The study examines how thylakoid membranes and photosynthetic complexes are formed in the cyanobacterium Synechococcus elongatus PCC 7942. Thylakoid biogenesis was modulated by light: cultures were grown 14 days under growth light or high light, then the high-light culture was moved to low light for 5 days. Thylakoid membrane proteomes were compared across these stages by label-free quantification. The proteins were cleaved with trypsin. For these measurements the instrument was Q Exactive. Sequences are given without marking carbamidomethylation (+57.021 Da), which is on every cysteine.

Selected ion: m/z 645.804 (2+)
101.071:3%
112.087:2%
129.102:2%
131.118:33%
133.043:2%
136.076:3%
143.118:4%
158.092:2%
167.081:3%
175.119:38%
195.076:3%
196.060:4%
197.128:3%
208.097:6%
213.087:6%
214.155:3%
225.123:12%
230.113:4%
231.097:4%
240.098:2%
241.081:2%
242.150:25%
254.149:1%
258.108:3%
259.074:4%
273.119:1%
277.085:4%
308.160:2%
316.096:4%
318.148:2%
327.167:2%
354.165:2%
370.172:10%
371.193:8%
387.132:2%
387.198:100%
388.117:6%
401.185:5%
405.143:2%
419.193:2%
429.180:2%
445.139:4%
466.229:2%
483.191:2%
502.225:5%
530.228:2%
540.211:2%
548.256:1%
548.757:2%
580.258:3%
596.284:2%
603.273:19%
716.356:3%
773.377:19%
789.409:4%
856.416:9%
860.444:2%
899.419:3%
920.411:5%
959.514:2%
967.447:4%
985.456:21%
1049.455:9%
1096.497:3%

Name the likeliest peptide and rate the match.
LQEM[Oxidation]GITDPDR (very strong, 99%)

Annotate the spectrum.
175.119: y1+, 387.198: y3+, 502.225: y4+, 603.273: y5+, 716.356: y6+, 773.377: y7+, 920.411: y8+, 1049.455: y9+, 242.150: b2+, 371.193: b3+, 158.092: y1-NH3+, 273.119: y2-NH3+, 370.172: y3-NH3+, 856.416: y8-CH4SO+, 985.456: y9-CH4SO+, 580.258: y10-H2O++, 225.123: b2-NH3+, 354.165: b3-NH3+, 214.155: a2+, 213.087: internal DP, 230.113: internal QE-CO, 240.098: internal QE-H2O, 258.108: internal QE, 259.074: internal EM[Oxidation]-H2O, 277.085: internal EM[Oxidation], 318.148: internal M[Oxidation]GI, 387.132: internal QEM[Oxidation]-H2O, 405.143: internal QEM[Oxidation], 419.193: internal M[Oxidation]GIT, 101.071: imm Q, 112.087: imm R-NH3